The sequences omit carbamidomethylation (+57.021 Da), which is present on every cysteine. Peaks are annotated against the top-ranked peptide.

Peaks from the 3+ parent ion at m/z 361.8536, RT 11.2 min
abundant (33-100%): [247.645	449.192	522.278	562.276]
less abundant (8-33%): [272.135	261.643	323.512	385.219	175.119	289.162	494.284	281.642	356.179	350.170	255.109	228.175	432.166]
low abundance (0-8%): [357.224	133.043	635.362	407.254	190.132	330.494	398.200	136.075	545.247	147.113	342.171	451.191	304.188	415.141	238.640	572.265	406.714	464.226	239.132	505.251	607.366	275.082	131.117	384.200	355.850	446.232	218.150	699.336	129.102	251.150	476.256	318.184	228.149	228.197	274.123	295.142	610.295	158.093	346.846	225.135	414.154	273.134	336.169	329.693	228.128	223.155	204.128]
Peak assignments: y1 +R (175.12), y2 +N (289.16), y3 +C (449.19), y4 +L (562.28), y4(2+) (281.64), y5 +H (699.34), y5(2+) (350.17), y6(2+) +L (406.71), y7(3+) +R (323.51), b2 +DR (272.14), b3 +L (385.22), b4 +H (522.28), b4(2+) (261.64), b5 +L (635.36), b5(2+) (318.18), b6(2+) +C (398.20), y1-NH3 (158.09), y3-NH3 (432.17), y4-NH3 (545.25), y7-NH3(2+) (476.26), b2-NH3 (255.11), b4-NH3 (505.25), a3 (357.22), a4 (494.28), a5 (607.37), prec-H2O(3+) (355.85), prec-NH3(3+) (356.18), internal LH-CO (223.16), internal LH (251.15), internal LC (274.12), internal CN (275.08), internal RLH (407.25), imm(C(cam)) (133.04)
Top candidate: DRLHLCNR
Reliability: 99%
Chemical formula: C43H74N18O13S
Calculated monoisotopic mass: 1082.5403 Da
Bonds covered: 7 of 7
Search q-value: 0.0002
Protein match: Kazal-like domain-containing protein (LOC102149479, A0A9L0S0X5)
Location: 40-47
Species: Equus caballus
Order taken from the database: none

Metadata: The sample was taken from Equus caballus. Ejaculates separated into seminal plasma and sperm pellet; proteins digested and analysed by Vanquish nanoLC with Orbitrap Exploris 240 in DDA mode; Sequest HT search against horse UniProt proteome, 1% FDR. Sample conditions: material: seminal plasma. The protease here was trypsin. Tandem mass spectra were obtained by HCD.